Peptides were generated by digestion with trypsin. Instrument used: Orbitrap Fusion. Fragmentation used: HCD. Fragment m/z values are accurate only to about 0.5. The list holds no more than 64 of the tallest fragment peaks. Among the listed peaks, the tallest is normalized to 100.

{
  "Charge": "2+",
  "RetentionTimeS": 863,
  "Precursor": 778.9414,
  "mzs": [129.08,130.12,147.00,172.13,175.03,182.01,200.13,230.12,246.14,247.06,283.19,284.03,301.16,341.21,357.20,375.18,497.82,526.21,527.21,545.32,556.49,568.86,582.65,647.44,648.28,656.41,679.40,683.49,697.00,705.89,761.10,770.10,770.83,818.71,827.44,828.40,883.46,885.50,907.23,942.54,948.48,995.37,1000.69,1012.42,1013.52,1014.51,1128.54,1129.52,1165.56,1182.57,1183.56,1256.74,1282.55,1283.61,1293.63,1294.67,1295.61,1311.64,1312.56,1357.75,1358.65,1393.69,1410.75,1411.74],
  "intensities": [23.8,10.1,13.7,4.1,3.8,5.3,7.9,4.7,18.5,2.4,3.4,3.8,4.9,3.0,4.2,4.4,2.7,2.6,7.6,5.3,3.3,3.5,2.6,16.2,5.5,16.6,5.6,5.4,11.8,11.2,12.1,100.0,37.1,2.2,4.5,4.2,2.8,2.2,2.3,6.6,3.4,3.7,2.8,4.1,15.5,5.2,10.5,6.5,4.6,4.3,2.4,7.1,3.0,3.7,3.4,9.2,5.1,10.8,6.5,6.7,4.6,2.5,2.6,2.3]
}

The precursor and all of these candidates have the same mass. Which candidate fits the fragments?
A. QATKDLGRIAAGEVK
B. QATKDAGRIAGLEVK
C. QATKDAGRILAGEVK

Candidate B.

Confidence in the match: confident, 99%
Peak labels: precursor-H2O++ at 770.10, precursor-NH3++ at 770.83, y1-H2O at 129.08, y2 at 246.14, b13++ at 656.41, b13-H2O++ at 647.44, y10 at 1013.52, y1 at 147.00, b14-H2O++ at 697.00, b14++ or y14-H2O++ at 705.89, b13 at 1311.64, y11 at 1128.54, b13-NH3 at 1294.67, b2 at 200.13, b5-NH3 at 527.21, y12 at 1256.74, y13 at 1357.75, y9 at 942.54, y11 13C at 1129.52, b13 13C at 1312.56, y13++ at 679.40, b2-H2O at 182.01, y5 at 545.32, y10 13C at 1014.51, b13-NH3 13C at 1295.61, b3 at 301.16, b12-NH3 at 1165.56, y13 13C at 1358.65, y3 at 375.18, b12 at 1182.57, y3-H2O at 357.20, b8 at 828.40, b10 at 1012.42, a2 at 172.13, b3-NH3 at 284.03, b13-H2O at 1293.63, b3-H2O at 283.19, b5-H2O at 526.21, b14-NH3 at 1393.69, b12 13C at 1183.56, y8 at 885.50